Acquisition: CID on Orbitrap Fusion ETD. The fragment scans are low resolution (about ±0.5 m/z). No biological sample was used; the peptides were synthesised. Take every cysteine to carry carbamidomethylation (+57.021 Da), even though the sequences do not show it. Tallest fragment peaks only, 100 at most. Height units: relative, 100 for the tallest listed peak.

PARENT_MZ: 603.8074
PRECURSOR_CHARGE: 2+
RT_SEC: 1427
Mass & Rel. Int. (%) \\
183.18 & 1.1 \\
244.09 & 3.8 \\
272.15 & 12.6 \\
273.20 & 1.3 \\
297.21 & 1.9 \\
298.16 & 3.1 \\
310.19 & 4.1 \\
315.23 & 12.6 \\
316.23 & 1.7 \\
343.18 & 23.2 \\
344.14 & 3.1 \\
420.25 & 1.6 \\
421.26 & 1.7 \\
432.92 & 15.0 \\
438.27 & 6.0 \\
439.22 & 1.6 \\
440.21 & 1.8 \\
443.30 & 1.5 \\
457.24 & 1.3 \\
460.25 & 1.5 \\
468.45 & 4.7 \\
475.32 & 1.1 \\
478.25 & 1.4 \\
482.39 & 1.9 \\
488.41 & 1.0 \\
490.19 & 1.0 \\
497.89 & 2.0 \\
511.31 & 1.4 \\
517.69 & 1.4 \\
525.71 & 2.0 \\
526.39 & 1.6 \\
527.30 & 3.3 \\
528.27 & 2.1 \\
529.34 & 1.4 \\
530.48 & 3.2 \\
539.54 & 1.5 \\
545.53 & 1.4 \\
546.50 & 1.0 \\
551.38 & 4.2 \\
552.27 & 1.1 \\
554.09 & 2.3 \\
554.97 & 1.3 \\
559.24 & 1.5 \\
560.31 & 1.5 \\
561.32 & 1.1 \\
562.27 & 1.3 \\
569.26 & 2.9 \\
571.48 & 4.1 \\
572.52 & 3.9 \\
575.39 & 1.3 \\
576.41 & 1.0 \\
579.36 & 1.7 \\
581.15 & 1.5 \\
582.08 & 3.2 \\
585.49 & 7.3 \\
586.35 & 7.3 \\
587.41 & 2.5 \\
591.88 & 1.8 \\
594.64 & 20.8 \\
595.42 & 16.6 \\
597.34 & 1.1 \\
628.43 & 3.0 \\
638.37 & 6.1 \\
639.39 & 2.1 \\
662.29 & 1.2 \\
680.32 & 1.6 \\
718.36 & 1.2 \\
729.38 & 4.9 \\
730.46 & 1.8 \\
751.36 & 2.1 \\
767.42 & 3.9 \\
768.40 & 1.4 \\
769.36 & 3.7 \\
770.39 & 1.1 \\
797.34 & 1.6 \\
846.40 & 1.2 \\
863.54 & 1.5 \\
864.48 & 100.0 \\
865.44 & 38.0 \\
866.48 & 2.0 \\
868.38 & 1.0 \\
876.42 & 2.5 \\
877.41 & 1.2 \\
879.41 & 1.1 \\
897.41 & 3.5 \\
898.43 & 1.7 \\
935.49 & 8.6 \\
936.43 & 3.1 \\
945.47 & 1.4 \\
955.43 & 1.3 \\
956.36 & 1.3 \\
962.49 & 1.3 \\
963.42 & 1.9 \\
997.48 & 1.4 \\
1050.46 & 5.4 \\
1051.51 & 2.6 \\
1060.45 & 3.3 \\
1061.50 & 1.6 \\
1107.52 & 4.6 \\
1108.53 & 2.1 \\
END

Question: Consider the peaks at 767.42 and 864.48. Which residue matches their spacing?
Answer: Observed 97.06, residue mass 97.05, matched to proline (P).

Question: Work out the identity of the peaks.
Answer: 244.09 = a3 | 272.15 = b3 | 310.19 = y2 | 315.23 = a4 | 343.18 = b4 | 432.92 = y7^2+ | 438.27 = y3 | 439.22 = y3 iso1 | 468.45 = y8^2+ | 551.38 = y4 | 552.27 = y4 iso1 | 569.26 = b6 | 594.64 = precursor-H2O^2+ | 751.36 = b8-H2O | 767.42 = y6 | 768.40 = y6 iso1 | 769.36 = b8 | 770.39 = b8 iso1 | 864.48 = y7 | 865.44 = y7 iso1 | 897.41 = b9 | 898.43 = b9 iso1 | 935.49 = y8 | 936.43 = y8 iso1 | 1050.46 = y9 | 1051.51 = y9 iso1 | 1060.45 = b10 | 1061.50 = b10 iso1 | 1107.52 = y10 | 1108.53 = y10 iso1

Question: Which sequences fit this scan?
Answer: VGDAPESIQYK 0.99

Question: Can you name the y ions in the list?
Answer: y2, y3, y4, y6, y7, y8, y9 and y10.

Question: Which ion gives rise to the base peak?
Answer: The m/z 864.48 peak is y7, meaning the last 7 residues (PESIQYK), charge 1+.

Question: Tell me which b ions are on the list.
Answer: b3, b4, b6, b8, b9 and b10.

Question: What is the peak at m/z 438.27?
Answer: The peak at m/z 438.27 belongs to y3, i.e. the last 3 residues (QYK), charge 1+.